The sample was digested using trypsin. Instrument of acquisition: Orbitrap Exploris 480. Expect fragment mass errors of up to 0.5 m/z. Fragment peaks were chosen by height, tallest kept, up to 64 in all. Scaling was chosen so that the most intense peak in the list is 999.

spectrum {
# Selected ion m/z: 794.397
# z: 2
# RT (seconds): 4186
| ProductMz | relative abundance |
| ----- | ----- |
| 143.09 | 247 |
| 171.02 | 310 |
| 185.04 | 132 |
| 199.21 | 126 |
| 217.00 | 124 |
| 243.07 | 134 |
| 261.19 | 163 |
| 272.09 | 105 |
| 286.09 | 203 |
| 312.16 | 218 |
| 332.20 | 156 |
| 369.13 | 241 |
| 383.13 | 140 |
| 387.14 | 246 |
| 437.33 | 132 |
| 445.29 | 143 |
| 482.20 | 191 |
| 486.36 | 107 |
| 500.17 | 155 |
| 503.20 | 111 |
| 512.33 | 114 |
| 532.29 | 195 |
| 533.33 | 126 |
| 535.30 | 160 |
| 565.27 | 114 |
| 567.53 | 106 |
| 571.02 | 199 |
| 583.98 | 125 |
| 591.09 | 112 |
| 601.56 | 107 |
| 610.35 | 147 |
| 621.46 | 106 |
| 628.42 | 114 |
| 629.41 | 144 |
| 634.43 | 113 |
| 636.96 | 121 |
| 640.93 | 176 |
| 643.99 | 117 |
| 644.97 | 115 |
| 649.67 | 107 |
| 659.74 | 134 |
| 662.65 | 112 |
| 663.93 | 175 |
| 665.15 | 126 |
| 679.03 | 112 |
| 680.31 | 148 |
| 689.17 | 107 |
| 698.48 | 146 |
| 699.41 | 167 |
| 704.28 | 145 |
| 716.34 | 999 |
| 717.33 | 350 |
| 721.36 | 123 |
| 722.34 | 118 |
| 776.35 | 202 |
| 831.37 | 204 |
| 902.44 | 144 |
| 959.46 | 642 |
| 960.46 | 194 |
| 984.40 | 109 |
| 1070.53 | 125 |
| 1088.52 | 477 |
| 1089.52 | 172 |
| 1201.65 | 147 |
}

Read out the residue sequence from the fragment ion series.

Precursor neutral mass is 1586.779 Da (m/z 794.397, charge state 2+).

Starting from water plus a proton (19.018), the y series reads from the C-terminus:
y2 261.19: +242.17 = tentatively E + L/I, or K/Q + N, order unknown
y3 332.20: +71.01 = A
y4 445.29: +113.09 = L/I
y5 532.29: +87.00 = S
y7 716.34: +184.05 = tentatively A + L/I, or P + S, order unknown
y8 831.37: +115.03 = D
y9 902.44: +71.07 = A
y10 959.46: +57.02 = G
y11 1088.52: +129.06 = E
y12 1201.65: +113.13 = L/I
From the end of the y ladder to the whole peptide (MH+): 386.14 = a stretch that the mass alone does not identify

Start at 1.007 (a proton) and follow the b series from the N-terminus:
b2 171.02: +170.01 = tentatively A + V, or G + L/I, order unknown
b3 286.09: +115.07 = D
b4 387.14: +101.05 = T
b5 500.17: +113.03 = L/I
b6 629.41: +129.24 = E

From these steps alone: [170.01 Da]DTLEGAD[184.05 Da]SLA[242.17 Da]. Mass does not tell L from I, so L stands for either.

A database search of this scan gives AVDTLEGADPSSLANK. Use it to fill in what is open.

Gap 170.01 -> AV (170.106)
Gap 184.05 -> PS (184.085)
Gap 242.17 -> NK (242.138)
Its calculated mass is 1586.779 Da, and the precursor gives 1586.779.

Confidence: very strong
Fragment matches: 143.09 (a2), 171.02 (b2), 243.07 (y2-H2O), 261.19 (y2), 286.09 (b3), 332.20 (y3), 369.13 (b4-H2O), 387.14 (b4), 445.29 (y4), 482.20 (b5-H2O), 500.17 (b5), 532.29 (y5), 629.41 (b6), 716.34 (y7), 717.33 (y7 M+1), 831.37 (y8), 902.44 (y9), 959.46 (y10), 960.46 (y10 M+1), 1088.52 (y11), 1089.52 (y11 M+1), 1201.65 (y12)